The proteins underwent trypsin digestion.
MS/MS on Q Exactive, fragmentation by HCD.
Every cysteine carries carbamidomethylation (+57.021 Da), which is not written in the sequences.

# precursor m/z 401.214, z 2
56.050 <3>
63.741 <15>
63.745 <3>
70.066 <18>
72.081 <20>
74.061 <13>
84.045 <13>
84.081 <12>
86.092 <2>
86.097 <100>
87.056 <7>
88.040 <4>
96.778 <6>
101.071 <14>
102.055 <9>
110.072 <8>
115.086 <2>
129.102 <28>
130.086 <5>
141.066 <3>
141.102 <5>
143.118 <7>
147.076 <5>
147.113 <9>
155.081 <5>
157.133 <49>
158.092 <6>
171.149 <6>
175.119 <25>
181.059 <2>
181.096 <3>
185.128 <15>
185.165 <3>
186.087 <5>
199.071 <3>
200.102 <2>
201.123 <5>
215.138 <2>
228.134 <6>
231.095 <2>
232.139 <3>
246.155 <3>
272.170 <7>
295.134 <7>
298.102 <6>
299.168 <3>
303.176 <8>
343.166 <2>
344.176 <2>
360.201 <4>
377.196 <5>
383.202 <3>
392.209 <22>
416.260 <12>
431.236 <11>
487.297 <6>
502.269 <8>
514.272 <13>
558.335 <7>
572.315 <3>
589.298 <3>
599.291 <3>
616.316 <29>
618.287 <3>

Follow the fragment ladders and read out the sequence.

The precursor at m/z 401.214 with charge 2+ has a neutral mass of 800.413 Da.

y ladder, read from the C-terminal end, beginning with water plus a proton (19.018):
y1 175.119: +156.101 = R
y2 303.176: +128.057 = Q
y3 416.260: +113.084 = L/I
y4 487.297: +71.037 = A
y5 558.335: +71.038 = A
From the final y ion to the whole peptide (MH+): 243.09 = maybe D + Q, or E + N, or G + W; order not shown

These steps get as far as <243.09>AALQR, leaving the gaps open. Leu and Ile weigh the same, so both are written L.

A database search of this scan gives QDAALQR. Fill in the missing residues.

- QD: calculated 243.086, observed 243.09
Whole peptide: calculated 800.414 Da, measured 800.413.

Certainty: 99%
What each peak is:
m/z 175.119: y1+
m/z 303.176: y2+
m/z 416.260: y3+
m/z 487.297: y4+
m/z 558.335: y5+
m/z 158.092: y1-NH3+
m/z 298.102: b3-NH3+
m/z 101.071: a1+
m/z 392.209: precursor-H2O++
m/z 84.045: Q-NH3 immonium
m/z 86.097: L/I immonium
m/z 88.040: D immonium